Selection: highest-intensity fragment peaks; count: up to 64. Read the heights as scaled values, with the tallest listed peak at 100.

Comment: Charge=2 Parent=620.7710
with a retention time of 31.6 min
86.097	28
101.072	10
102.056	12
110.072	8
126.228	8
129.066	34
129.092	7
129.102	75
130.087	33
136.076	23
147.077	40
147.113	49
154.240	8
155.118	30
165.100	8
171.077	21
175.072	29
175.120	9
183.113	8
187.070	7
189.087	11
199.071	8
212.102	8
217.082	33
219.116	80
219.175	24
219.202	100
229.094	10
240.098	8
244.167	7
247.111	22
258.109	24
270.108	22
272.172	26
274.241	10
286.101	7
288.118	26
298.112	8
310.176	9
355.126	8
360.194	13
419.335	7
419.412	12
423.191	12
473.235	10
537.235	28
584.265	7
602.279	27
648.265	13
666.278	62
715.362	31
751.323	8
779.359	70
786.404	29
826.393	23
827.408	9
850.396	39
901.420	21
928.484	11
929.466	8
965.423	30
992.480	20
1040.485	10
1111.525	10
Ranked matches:
1. SSTDALENM(ox)EK, near certain, 99%
PTMs: oxidation on M9
Theoretical neutral mass: 1239.5289 Da
Mass error: -1.2 ppm
Intensity explained: 49%
Protein: Probable prefoldin subunit 6 (Pfdn6, Q9VW56)
Location: 92-102
Species: Drosophila melanogaster
Order not shown by the fragments: M9-E10
Marked peaks:
86.097	28 (imm L/I)
101.072	10 (?)
102.056	12 (imm E)
110.072	8 (?)
126.228	8 (?)
129.066	34 (?)
129.092	7 (?)
129.102	75 (y1-H2O)
130.087	33 (y1-NH3)
136.076	23 (?)
147.077	40 (a2)
147.113	49 (y1)
154.240	8 (?)
155.118	30 (?)
165.100	8 (?)
171.077	21 (?)
175.072	29 (b2)
175.120	9 (?)
183.113	8 (?)
187.070	7 (?)
189.087	11 (?)
199.071	8 (?)
212.102	8 (?)
217.082	33 (?)
219.116	80 (?)
219.175	24 (?)
219.202	100 (?)
229.094	10 (?)
240.098	8 (?)
244.167	7 (?)
247.111	22 (?)
258.109	24 (b3-H2O)
270.108	22 (internal TDA-H2O)
272.172	26 (?)
274.241	10 (?)
286.101	7 (?)
288.118	26 (internal TDA)
298.112	8 (?)
310.176	9 (?)
355.126	8 (?)
360.194	13 (?)
419.335	7 (?)
419.412	12 (?)
423.191	12 (y3)
473.235	10 (y4-CH4SO)
537.235	28 (y4)
584.265	7 (?)
602.279	27 (y5-CH4SO)
648.265	13 (y5-H2O)
666.278	62 (y5)
715.362	31 (y6-CH4SO)
751.323	8 (?)
779.359	70 (y6)
786.404	29 (y7-CH4SO)
826.393	23 (?)
827.408	9 (?)
850.396	39 (y7)
901.420	21 (?)
928.484	11 (?)
929.466	8 (?)
965.423	30 (y8)
992.480	20 (?)
1040.485	10 (?)
1111.525	10 (?)

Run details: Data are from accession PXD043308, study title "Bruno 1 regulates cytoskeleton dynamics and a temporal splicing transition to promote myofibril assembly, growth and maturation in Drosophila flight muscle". Sampled organism(s): Drosophila melanogaster. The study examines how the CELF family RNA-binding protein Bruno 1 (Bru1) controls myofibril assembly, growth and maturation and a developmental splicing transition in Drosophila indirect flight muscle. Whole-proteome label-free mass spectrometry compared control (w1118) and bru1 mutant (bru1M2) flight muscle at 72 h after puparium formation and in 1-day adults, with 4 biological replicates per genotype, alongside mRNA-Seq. Experimental condition: material: flight muscle. The proteins had been digested by trypsin. Spectra were acquired by HCD fragmentation; the instrument was Q Exactive HF.